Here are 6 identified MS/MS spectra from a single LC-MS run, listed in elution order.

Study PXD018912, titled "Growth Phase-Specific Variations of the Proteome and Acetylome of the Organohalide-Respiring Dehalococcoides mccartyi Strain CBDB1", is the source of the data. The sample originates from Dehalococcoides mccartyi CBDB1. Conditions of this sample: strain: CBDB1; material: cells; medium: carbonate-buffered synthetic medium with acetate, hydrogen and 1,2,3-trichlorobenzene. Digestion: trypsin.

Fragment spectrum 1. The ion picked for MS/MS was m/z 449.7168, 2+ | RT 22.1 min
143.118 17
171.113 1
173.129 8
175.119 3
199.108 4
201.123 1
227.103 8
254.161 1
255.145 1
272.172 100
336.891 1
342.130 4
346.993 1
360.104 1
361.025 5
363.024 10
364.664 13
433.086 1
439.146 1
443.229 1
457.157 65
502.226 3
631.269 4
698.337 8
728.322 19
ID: GIPEDDPR, 0.99
Molecular formula: C37H59N11O15; Order not fixed by the main ion series: G1-I2
Identified fragments:
m/z 143.118: a2
m/z 171.113: b2
m/z 175.119: y1
m/z 199.108: int(PE-CO)
m/z 227.103: int(PE)
m/z 254.161: y2-H2O
m/z 255.145: y2-NH3
m/z 272.172: y2
m/z 342.130: int(PED)
m/z 360.104: int(EDD)
m/z 364.664: y6^2+
m/z 457.157: int(PEDD)
m/z 502.226: y4
m/z 631.269: y5
m/z 728.322: y6

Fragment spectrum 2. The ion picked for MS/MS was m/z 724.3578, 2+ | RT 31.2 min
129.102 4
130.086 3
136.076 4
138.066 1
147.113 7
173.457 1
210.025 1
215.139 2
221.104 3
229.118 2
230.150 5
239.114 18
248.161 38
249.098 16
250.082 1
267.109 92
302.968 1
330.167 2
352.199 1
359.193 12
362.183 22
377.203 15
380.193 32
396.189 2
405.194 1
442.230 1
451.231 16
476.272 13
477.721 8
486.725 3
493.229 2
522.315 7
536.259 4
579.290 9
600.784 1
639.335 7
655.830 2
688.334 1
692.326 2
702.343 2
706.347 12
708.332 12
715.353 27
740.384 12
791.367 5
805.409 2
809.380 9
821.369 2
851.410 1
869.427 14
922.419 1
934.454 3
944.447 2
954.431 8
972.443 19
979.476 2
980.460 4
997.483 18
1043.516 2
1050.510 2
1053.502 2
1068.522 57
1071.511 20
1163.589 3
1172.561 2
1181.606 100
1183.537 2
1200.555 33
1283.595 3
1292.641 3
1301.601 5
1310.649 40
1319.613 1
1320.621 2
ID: HEIAQETYVETK, 0.99
Molecular formula: C63H98N16O23; Order not fixed by the main ion series: none
Identified fragments:
m/z 129.102: y1-H2O
m/z 130.086: y1-NH3
m/z 136.076: Imm-Y
m/z 147.113: y1
m/z 229.118: int(VE)
m/z 230.150: y2-H2O
m/z 239.114: a2
m/z 248.161: y2
m/z 249.098: b2-H2O
m/z 267.109: b2
m/z 330.167: int(VET)
m/z 352.199: a3
m/z 359.193: y3-H2O
m/z 362.183: b3-H2O
m/z 377.203: y3
m/z 380.193: b3
m/z 396.189: b7-H2O^2+
m/z 405.194: b7^2+
m/z 442.230: int(EIAQ)
m/z 451.231: b4
m/z 476.272: y4
m/z 477.721: b8-H2O^2+
m/z 486.725: b8^2+
m/z 493.229: int(ETYV)
m/z 536.259: b9^2+
m/z 579.290: b5
m/z 600.784: b10^2+
m/z 639.335: y5
m/z 655.830: y11^2+
m/z 708.332: b6
m/z 715.353: precursor-H2O^2+
m/z 740.384: y6
m/z 791.367: b7-H2O
m/z 809.380: b7
m/z 851.410: y7-H2O
m/z 869.427: y7
m/z 944.447: a8
m/z 954.431: b8-H2O
m/z 972.443: b8
m/z 979.476: y8-H2O
m/z 980.460: y8-NH3
m/z 997.483: y8
m/z 1043.516: a9
m/z 1050.510: y9-H2O
m/z 1053.502: b9-H2O
m/z 1068.522: y9
m/z 1071.511: b9
m/z 1163.589: y10-H2O
m/z 1172.561: a10
m/z 1181.606: y10
m/z 1183.537: b10-NH3
m/z 1200.555: b10
m/z 1283.595: b11-H2O
m/z 1292.641: y11-H2O
m/z 1301.601: b11
m/z 1310.649: y11

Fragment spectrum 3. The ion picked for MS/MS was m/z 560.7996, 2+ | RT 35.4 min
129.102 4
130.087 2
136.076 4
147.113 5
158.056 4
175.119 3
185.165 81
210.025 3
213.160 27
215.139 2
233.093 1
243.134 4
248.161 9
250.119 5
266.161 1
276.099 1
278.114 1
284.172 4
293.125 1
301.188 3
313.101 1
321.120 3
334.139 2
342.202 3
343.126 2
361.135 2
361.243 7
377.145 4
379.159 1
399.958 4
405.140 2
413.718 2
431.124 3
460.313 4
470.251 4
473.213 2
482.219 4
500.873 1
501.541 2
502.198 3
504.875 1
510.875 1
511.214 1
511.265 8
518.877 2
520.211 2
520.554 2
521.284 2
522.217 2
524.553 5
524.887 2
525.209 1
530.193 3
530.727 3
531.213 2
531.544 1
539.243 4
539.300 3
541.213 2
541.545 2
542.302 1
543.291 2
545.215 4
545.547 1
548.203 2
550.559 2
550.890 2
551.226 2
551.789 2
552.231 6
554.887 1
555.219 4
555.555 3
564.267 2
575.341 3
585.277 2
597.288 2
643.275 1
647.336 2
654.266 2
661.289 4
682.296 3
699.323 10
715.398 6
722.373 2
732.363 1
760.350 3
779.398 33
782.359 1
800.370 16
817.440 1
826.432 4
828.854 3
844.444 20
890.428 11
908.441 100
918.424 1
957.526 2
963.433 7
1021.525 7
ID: VIEGM(ox)DVITK, 0.99
Molecular formula: C48H85N11O17S; Order not fixed by the main ion series: none
Identified fragments:
m/z 129.102: y1-H2O
m/z 130.087: y1-NH3
m/z 147.113: y1
m/z 185.165: a2
m/z 213.160: b2
m/z 215.139: int(IT)
m/z 243.134: int(IE)
m/z 248.161: y2
m/z 342.202: b3
m/z 361.243: y3
m/z 460.313: y4
m/z 511.265: y9^2+
m/z 551.789: precursor-H2O^2+
m/z 575.341: y5
m/z 597.288: b6-CH4SO
m/z 643.275: b6-H2O
m/z 661.289: b6
m/z 715.398: y7-CH4SO
m/z 722.373: y6
m/z 732.363: a7
m/z 760.350: b7
m/z 779.398: y7
m/z 844.444: y8-CH4SO
m/z 890.428: y8-H2O
m/z 908.441: y8
m/z 957.526: y9-CH4SO
m/z 1021.525: y9

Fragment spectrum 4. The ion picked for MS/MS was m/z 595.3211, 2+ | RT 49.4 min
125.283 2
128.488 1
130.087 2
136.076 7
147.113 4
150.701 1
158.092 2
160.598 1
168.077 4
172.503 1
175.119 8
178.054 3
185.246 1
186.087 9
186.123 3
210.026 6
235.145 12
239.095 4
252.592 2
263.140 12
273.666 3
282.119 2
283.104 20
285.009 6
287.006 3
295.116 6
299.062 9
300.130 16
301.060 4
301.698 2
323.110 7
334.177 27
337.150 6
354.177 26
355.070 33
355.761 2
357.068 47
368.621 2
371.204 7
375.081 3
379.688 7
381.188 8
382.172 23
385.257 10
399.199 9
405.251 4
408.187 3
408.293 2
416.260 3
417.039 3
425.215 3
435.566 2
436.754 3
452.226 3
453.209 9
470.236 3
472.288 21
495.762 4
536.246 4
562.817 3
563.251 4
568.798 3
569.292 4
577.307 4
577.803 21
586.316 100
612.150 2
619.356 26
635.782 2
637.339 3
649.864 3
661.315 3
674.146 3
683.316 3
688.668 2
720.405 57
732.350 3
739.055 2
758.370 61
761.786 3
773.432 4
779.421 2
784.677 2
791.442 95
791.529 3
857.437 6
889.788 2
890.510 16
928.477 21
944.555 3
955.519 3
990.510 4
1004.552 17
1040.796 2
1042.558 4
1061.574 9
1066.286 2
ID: QGNVATFSPIR, 0.99
Molecular formula: C52H84N16O16; Order not fixed by the main ion series: P9-I10
Identified fragments:
m/z 158.092: a2
m/z 168.077: b2-H2O
m/z 175.119: y1
m/z 186.087: b2
m/z 282.119: b3-H2O
m/z 283.104: b3-NH3
m/z 300.130: b3
m/z 371.204: a4
m/z 381.188: b4-H2O
m/z 382.172: b4-NH3
m/z 385.257: y3
m/z 399.199: b4
m/z 436.754: y8-H2O^2+
m/z 452.226: b5-H2O
m/z 453.209: b5-NH3
m/z 470.236: b5
m/z 472.288: y4
m/z 586.316: precursor-H2O^2+
m/z 619.356: y5
m/z 720.405: y6
m/z 773.432: y7-H2O
m/z 791.442: y7
m/z 890.510: y8
m/z 1004.552: y9
m/z 1061.574: y10
Probable second peptide in the scan: VYAVPEEIDR/2 at m/z 595.81, with b2 263.140, b3 334.177, y5 661.315, y6 758.370, y7 857.437, y8 928.477

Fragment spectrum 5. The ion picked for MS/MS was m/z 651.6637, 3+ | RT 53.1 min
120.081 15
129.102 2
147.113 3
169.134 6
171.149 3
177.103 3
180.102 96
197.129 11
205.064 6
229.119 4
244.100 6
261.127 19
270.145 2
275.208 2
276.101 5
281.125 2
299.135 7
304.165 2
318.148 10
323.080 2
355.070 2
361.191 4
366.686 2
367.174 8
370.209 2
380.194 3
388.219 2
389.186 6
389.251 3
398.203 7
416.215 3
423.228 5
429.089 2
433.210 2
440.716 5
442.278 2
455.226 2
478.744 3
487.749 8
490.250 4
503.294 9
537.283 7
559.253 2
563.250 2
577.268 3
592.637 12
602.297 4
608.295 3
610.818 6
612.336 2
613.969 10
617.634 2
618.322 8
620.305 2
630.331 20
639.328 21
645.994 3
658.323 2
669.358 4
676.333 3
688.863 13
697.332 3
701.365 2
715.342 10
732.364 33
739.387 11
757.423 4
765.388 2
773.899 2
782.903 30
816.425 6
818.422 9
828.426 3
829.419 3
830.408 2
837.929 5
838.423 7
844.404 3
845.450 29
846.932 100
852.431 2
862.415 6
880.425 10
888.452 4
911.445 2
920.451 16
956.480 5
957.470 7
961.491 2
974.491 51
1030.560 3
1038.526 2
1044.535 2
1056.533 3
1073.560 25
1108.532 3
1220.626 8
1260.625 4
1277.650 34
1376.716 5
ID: LM(ox)GASTVGFVEINDNNKK, 0.99
Molecular formula: C83H137N23O29S; Order not fixed by the main ion series: none
Identified fragments:
m/z 120.081: Imm-F
m/z 129.102: y1-H2O
m/z 147.113: y1
m/z 197.129: b2-CH4SO
m/z 205.064: int(M(ox)G)
m/z 229.119: int(VE)
m/z 261.127: b2
m/z 275.208: y2
m/z 276.101: int(M(ox)GA)
m/z 304.165: int(VGF)
m/z 318.148: b3
m/z 361.191: a4
m/z 366.686: y6^2+
m/z 389.186: b4
m/z 389.251: y3
m/z 423.228: y7^2+
m/z 433.210: int(GFVE)
m/z 478.744: y8-H2O^2+
m/z 487.749: y8^2+
m/z 503.294: y4
m/z 537.283: y9^2+
m/z 559.253: b6-H2O
m/z 577.268: b6
m/z 610.818: y10^2+
m/z 612.336: b7-CH4SO
m/z 613.969: y17^3+
m/z 618.322: y5
m/z 630.331: precursor-CH4SO^3+
m/z 639.328: y11^2+
m/z 645.994: precursor-NH3^3+
m/z 658.323: b7-H2O
m/z 669.358: b8-CH4SO
m/z 676.333: b7
m/z 688.863: y12^2+
m/z 715.342: b8-H2O
m/z 732.364: y6
m/z 739.387: y13^2+
m/z 773.899: y14-H2O^2+
m/z 782.903: y14^2+
m/z 816.425: b9-CH4SO
m/z 818.422: y15^2+
m/z 828.426: y7-NH3
m/z 837.929: y16-H2O^2+
m/z 838.423: y16-NH3^2+
m/z 845.450: y7
m/z 846.932: y16^2+
m/z 852.431: a9
m/z 862.415: b9-H2O
m/z 880.425: b9
m/z 888.452: y17-CH4SO^2+
m/z 911.445: y17-H2O^2+
m/z 920.451: y17^2+
m/z 956.480: y8-H2O
m/z 957.470: y8-NH3
m/z 961.491: b10-H2O
m/z 974.491: y8
m/z 1044.535: b11-CH4SO
m/z 1056.533: y9-NH3
m/z 1073.560: y9
m/z 1108.532: b11
m/z 1220.626: y10
m/z 1260.625: y11-NH3
m/z 1277.650: y11
m/z 1376.716: y12

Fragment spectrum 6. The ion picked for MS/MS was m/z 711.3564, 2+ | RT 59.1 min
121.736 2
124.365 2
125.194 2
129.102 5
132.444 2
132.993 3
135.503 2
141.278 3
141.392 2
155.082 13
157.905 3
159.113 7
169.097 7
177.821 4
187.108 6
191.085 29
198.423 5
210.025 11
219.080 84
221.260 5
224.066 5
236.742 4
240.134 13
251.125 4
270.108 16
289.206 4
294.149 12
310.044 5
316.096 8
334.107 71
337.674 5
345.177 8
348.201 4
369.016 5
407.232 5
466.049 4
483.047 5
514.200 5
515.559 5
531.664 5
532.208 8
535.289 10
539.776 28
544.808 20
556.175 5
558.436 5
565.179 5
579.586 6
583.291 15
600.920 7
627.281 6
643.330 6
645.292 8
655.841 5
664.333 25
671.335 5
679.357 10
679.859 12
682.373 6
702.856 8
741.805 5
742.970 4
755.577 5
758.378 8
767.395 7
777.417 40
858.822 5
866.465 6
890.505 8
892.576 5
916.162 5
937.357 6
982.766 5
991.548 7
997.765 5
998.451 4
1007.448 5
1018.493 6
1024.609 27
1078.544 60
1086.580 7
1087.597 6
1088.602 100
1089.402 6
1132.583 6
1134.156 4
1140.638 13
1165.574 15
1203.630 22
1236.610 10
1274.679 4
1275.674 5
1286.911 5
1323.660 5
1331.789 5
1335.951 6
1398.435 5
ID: M(ox)ADPTIIEQIM(ox)K, 0.99
Molecular formula: C60H104N14O21S2; Order not fixed by the main ion series: M1-A2, M11-K12
Identified fragments:
m/z 129.102: y1-H2O
m/z 155.082: b2-CH4SO
m/z 191.085: a2
m/z 219.080: b2
m/z 270.108: b3-CH4SO
m/z 294.149: y2
m/z 316.096: b3-H2O
m/z 334.107: b3
m/z 407.232: y3
m/z 514.200: b5-H2O
m/z 532.208: b5
m/z 535.289: y4
m/z 544.808: y9^2+
m/z 627.281: b6-H2O
m/z 645.292: b6
m/z 664.333: y5
m/z 679.357: precursor-CH4SO^2+
m/z 679.859: precursor-CH4SO^2+ 13C
m/z 682.373: int(PTIIEQ)
m/z 758.378: b7
m/z 777.417: y6
m/z 890.505: y7
m/z 991.548: y8
m/z 998.451: b9-NH3
m/z 1024.609: y9-CH4SO
m/z 1088.602: y9
m/z 1203.630: y10